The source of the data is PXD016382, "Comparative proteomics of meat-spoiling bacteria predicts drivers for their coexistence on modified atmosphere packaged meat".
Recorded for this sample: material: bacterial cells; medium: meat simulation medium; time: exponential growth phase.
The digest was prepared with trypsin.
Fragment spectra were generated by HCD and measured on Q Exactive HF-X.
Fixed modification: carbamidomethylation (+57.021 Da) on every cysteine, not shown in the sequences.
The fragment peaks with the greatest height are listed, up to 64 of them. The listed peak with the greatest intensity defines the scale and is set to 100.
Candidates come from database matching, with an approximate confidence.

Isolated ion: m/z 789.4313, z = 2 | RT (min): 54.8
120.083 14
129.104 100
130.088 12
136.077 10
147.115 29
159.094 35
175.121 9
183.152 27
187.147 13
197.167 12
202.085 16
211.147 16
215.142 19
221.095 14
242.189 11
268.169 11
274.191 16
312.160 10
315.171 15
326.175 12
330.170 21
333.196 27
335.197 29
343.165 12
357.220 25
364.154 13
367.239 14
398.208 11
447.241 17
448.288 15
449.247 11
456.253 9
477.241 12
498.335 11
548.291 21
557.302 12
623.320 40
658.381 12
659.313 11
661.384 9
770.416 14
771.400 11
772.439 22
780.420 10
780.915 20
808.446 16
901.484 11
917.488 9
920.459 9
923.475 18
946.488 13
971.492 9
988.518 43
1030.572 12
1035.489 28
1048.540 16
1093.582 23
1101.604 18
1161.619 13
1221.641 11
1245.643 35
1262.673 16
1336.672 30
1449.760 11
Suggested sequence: KIDQGIDFLTNWK [0.99]
Formula: C73H112N18O21; Calculated mass: 1576.8249 Da; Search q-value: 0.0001; Protein match: Methyltransferase domain-containing protein (RAK27_15500, A0AAW9JT87); Protein's organism: Carnobacterium maltaromaticum; Measured neutral mass: 1576.848 Da; Residues whose order the peaks leave open: G5-I6
Fragment annotation:
147.12  y1 +K
333.20  y2 +W
447.24  y3 +N
548.29  y4 +T
808.45  y6 +FL
923.48  y7 +D
1093.58  y9 +GI
1221.64  y10 +Q
1336.67  y11 +D
1449.76  y12 +I
242.19  b2 +KI
357.22  b3 +D
770.42  b7
917.49  b8 +F
1030.57  b9 +L
129.10  y1-18
130.09  y1-17
780.42  prec-18^2
780.92  prec-17^2
477.24  internal DFLT
120.08  Imm-F
159.09  Imm-W